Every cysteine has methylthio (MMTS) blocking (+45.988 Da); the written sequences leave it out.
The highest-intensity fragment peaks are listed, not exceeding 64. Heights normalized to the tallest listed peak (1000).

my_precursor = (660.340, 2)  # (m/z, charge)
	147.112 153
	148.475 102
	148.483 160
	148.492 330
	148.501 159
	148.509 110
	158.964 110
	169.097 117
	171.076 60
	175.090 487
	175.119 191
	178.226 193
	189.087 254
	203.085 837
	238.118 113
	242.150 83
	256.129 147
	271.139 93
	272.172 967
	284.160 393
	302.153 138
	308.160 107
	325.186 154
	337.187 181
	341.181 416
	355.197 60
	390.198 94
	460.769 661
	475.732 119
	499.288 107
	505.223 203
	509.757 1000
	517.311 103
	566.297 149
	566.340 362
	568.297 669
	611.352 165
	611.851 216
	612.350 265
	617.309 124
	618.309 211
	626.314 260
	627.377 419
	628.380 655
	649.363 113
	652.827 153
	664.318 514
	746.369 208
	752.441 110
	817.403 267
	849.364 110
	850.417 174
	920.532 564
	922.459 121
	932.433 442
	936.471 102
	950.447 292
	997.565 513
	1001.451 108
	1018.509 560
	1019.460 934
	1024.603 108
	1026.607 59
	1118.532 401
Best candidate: STLPASVPKS[Phospho]PR 0.98
Elemental formula: C54H95N16O20P | Share of listed intensity explained: 40% | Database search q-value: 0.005 | Residues the ladder does not order: S1-T2, P4-A5, S6-V7, P8-S10
Fragment ions: b2-H2O 171.08, y1 175.12, b2 189.09, int PAS-H2O 238.12, int PAS 256.13, y2 272.17, b3-H2O 284.16, int PASV 355.20, y9-H3PO4(2+) 460.77, y9(2+) 509.76, y10-H3PO4(2+) 517.31, y10(2+) 566.30, y5-H3PO4 566.34, prec-H3PO4(2+) 611.35, prec-H3PO4(2+)+i 611.85, prec-H3PO4(2+)+2i 612.35, y5 664.32, y7-H3PO4 752.44, y7 850.42, y9-H3PO4 920.53, y9 1018.51

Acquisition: The sample material stems from Mus musculus. Recorded for this sample: strain: TSGFP trophoblast stem cell line; material: trophoblast stem cells; genotype: Tbl1x-3xFlag overexpression; treatment: PD0325901; dose: 3 µM; extract: anti-FLAG co-immunoprecipitation of nuclear extract, on-bead digest; method: Orbitrap Fusion Lumos. Digestion: trypsin. Note that fragmentation was by HCD.